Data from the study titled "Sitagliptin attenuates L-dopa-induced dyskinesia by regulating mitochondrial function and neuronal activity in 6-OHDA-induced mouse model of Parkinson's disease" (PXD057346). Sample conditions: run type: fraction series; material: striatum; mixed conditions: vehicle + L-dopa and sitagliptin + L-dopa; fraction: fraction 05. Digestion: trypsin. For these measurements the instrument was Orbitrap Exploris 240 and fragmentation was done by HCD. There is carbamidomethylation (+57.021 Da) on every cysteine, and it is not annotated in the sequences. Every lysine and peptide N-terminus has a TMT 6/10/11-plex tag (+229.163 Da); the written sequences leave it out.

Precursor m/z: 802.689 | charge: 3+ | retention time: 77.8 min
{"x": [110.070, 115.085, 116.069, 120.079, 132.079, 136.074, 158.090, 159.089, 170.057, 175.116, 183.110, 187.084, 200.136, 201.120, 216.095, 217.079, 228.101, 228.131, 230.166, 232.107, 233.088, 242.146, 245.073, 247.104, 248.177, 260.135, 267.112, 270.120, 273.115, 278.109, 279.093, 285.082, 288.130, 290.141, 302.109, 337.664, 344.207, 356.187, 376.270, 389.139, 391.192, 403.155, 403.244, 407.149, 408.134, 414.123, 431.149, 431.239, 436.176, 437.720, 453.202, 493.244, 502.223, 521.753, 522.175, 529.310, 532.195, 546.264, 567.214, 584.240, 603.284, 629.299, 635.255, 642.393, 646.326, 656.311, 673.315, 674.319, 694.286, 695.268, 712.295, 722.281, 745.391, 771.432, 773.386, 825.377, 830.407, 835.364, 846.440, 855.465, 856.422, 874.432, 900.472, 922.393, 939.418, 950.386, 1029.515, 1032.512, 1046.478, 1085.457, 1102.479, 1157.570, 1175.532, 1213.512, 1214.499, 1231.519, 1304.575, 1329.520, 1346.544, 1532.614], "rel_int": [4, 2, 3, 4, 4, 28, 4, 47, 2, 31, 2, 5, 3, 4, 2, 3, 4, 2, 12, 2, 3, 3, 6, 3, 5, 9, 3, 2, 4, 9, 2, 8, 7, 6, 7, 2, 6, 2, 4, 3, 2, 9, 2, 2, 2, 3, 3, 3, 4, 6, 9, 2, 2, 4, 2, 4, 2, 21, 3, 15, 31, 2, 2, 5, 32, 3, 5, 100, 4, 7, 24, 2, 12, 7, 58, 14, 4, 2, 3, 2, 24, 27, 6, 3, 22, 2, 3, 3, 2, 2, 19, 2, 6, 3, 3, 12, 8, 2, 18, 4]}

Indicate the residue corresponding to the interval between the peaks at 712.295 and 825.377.
The observed gap, 113.082, agrees with the residue mass of leucine or isoleucine (L/I), 113.084.

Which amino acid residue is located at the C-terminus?
R, arginine.

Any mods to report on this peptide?
No reportable modification.

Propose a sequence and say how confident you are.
{"NSDGAVTWDEYNIQMYDR": "firm"}

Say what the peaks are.
175.116: y1+; 290.141: y2+; 453.202: y3+; 584.240: y4+; 712.295: y5+; 825.377: y6+; 939.418: y7+; 1102.479: y8+; 1231.519: y9+; 1346.544: y10+; 1532.614: y11+; 344.207: b1+; 431.239: b2+; 546.264: b3+; 603.284: b4+; 674.319: b5+; 773.386: b6+; 874.432: b7+; 1175.532: b9+; 1304.575: b10+; 158.090: y1-NH3+; 273.115: y2-NH3+; 436.176: y3-NH3+; 567.214: y4-NH3+; 694.286: y5-H2O+; 695.268: y5-NH3+; 922.393: y7-NH3+; 1085.457: y8-NH3+; 1213.512: y9-H2O+; 1214.499: y9-NH3+; 1329.520: y10-NH3+; 656.311: b5-H2O+; 856.422: b7-H2O+; 403.244: a2+; 646.326: a5+; 745.391: a6+; 846.440: a7+; 183.110: internal VT-H2O; 200.136: internal NI-CO; 201.120: internal VT; 217.079: internal DE-CO; 228.131: internal NI; 242.146: internal IQ; 245.073: internal DE; 260.135: internal TW-CO; 270.120: internal TW-H2O; 278.109: internal YN; 279.093: internal YD; 288.130: internal TW; 302.109: internal WD; 356.187: internal NIQ; 389.139: internal EYN-H2O; 391.192: internal YNI; 403.155: internal TWD; 407.149: internal EYN; 408.134: internal DEY; 431.149: internal WDE; 502.223: internal VTWD; 522.175: internal DEYN; 532.195: internal TWDE; 136.074: Imm-Y; 159.089: Imm-W; 230.166: intact tag

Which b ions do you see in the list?
b1, b2, b3, b4, b5, b6, b7, b9 and b10.

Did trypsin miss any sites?
None were missed.